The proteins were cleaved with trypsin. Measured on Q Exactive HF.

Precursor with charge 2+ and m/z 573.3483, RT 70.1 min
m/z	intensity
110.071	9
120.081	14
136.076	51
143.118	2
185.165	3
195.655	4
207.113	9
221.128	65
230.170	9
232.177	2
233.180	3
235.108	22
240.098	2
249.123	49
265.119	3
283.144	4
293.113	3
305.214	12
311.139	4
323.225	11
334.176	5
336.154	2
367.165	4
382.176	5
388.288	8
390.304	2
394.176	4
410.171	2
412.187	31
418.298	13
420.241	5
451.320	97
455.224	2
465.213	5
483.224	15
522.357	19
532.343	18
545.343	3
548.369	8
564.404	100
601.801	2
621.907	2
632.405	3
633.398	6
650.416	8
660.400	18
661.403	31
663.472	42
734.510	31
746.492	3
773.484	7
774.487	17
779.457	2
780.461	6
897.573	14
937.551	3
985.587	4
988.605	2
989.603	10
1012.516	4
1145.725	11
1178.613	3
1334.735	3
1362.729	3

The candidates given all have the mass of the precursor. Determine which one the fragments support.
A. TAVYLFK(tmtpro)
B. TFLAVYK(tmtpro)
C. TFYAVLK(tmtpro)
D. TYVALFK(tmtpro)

The peptide is TFYAVLK(tmtpro) (C). b and y ion matches: 1 for A, 3 for B, 8 for C and 2 for D.

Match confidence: high, 98%
Matched peaks: {"120.081": "F immonium", "136.076": "Y immonium", "207.113": "int YA-CO", "221.128": "a2+", "235.108": "int YA", "249.123": "b2+", "283.144": "int FY-CO", "305.214": "intact tag", "311.139": "int FY", "334.176": "int YAV", "382.176": "int FYA", "394.176": "b3-H2O+", "412.187": "b3+", "451.320": "y1+", "465.213": "b4-H2O+", "483.224": "b4+", "564.404": "y2+", "663.472": "y3+", "734.510": "y4+", "897.573": "y5+"}